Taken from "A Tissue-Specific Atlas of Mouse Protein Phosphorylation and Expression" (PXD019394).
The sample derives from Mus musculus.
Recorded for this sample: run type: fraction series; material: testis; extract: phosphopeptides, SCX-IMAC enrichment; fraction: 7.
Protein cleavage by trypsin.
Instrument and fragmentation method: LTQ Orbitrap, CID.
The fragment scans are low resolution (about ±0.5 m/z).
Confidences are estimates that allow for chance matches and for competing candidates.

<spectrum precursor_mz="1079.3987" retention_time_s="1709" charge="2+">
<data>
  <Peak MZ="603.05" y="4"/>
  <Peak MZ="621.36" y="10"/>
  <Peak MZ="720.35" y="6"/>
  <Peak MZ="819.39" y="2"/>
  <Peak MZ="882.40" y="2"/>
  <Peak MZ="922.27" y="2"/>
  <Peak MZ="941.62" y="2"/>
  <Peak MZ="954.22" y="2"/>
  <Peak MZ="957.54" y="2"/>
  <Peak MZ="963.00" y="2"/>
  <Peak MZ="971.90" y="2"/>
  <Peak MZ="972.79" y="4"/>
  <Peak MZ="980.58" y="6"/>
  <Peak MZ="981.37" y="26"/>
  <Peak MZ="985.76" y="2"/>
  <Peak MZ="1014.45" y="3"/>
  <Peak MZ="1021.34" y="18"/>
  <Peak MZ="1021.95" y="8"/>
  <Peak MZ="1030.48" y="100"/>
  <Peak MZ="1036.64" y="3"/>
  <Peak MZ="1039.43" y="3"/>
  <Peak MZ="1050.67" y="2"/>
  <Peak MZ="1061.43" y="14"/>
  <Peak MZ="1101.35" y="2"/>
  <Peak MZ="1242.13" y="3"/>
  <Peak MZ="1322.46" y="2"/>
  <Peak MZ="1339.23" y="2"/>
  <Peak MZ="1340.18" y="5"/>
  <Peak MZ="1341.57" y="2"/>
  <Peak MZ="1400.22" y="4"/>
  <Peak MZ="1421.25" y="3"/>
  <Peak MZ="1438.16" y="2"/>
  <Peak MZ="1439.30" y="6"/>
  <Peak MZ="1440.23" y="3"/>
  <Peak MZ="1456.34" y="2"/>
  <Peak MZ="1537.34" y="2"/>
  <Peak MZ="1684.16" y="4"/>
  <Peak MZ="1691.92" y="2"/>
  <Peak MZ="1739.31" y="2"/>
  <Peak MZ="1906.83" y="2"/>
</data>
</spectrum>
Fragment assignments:
- 621.36: y6
- 720.35: y7 +V
- 819.39: y8 +V
- 1339.23: b11
- 1537.34: b13 +VV
- 981.37: y18-H3PO4++
- 1439.30: b13-H3PO4
- 1021.34: y18-H2O++ or y18-NH3++
- 1030.48: precursor-H3PO4++
- 1440.23: b13-H3PO4 isotope
Candidate: VVC[Carbamidomethyl]DADDS[Phospho]DS[Phospho]DVVSDKSGK (99%)
Mods: carbamidomethylation on C3, phosphorylation on S8 and phosphorylation on S10 | Elemental formula: C78H130N22O43P2S | Precursor error: -1.4 ppm | Explained intensity: 64% | Cleavages seen: 3 of 18 | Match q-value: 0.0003 | Taxon: Mus musculus | Measured neutral mass: 2156.783 Da | Order not fixed by the main ion series: V1-D11, S14-K19